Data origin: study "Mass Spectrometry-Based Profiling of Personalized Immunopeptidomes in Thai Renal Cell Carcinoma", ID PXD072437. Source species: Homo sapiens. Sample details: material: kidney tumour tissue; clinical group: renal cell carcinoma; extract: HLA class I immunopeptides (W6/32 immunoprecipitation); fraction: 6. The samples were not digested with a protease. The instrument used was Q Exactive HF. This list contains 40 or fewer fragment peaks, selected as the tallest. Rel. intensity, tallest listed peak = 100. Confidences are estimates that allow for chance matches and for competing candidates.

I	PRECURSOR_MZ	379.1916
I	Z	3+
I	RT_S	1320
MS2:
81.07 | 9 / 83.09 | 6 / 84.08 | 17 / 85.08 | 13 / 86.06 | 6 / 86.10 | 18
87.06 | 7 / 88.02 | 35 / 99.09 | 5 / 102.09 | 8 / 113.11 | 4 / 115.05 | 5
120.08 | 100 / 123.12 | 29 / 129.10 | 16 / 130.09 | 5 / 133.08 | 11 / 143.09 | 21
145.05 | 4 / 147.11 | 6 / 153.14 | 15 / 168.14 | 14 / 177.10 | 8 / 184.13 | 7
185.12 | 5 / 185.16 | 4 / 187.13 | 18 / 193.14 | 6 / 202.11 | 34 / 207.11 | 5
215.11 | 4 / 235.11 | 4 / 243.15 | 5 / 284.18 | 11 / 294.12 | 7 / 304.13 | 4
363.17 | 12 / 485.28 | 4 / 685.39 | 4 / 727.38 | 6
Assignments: 147.11 y1 | 727.38 y6 | 115.05 b2 | 129.10 y1-18 | 130.09 y1-17 | 87.06 a2 | 84.08 K-17 immonium | 120.08 F immonium
Potential peptides:
1. GGFFSSFMKK 90%
Modifications: none
Mass error: -0.2 ppm
Cleavages seen: 3 of 9
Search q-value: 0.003
Precursor neutral mass: 1134.553 Da